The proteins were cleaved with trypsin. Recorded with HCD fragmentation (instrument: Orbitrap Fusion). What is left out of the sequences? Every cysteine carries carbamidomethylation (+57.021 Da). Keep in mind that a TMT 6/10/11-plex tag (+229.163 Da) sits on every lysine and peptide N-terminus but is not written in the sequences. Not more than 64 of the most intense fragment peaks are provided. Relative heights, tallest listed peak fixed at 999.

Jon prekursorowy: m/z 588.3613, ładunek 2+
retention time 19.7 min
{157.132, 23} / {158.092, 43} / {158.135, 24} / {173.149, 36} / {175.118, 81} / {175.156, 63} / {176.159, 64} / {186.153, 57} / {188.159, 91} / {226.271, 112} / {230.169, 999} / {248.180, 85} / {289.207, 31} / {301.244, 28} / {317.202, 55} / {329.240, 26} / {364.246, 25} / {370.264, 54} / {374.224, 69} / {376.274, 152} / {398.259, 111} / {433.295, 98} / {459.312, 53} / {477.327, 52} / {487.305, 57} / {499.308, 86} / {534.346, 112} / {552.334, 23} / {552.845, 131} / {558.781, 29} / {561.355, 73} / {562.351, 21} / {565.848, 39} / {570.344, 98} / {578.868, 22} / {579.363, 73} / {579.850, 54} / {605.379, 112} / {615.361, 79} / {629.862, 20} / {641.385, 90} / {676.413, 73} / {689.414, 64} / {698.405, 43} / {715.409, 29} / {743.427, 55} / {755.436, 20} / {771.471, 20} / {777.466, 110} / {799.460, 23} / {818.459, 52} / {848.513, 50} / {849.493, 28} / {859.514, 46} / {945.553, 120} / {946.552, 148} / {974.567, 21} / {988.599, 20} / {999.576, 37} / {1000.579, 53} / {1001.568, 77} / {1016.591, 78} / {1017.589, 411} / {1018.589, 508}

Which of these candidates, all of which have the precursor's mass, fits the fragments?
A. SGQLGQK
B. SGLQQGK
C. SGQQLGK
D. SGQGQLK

Answer B: SGLQQGK. Matching the b and y ions to the spectrum gives 6 for A, 10 for B, 6 for C and 4 for D.

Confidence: 90%
Fragment annotation: y(1) = 376.274, y(2) = 433.295, y(3) = 561.355, y(4) = 689.414, y(6) = 859.514, b(1) = 317.202, b(2) = 374.224, b(3) = 487.305, b(4) = 615.361, b(5) = 743.427, a(1) = 289.207, a(3) = 459.312, precursor-H2O++ = 579.363, precursor-NH3++ = 579.850, cleaved tag = 230.169
Probably co-isolated: PATAAGTK [z=2] - b(2) = 398.259, b(3) = 499.308, y(3) = 534.346, b(4) = 570.344, y(4) = 605.379, b(5) = 641.385, y(5) = 676.413, b(6) = 698.405, y(6) = 777.466